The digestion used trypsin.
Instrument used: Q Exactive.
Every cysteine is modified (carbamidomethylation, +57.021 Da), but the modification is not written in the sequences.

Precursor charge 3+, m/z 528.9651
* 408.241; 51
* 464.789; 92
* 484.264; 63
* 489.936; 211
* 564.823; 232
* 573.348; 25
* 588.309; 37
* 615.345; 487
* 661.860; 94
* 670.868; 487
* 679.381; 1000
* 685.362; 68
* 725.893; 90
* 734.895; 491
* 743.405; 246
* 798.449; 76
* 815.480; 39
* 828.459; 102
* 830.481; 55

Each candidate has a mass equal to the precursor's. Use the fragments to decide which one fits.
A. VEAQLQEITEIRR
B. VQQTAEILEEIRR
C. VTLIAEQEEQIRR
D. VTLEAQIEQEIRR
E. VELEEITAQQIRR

B: VQQTAEILEEIRR. For the b and y ions, the match counts are 2 for A, 8 for B, 1 for C, 2 for D and 1 for E.

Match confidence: 99%
Interpreted peaks:
408.241	y6^2
464.789	y7^2
564.823	y9^2
573.348	y4
615.345	y10^2
670.868	y11-NH3^2
679.381	y11^2
685.362	y5-NH3
734.895	y12-NH3^2
743.405	y12^2
798.449	y6-NH3
815.480	y6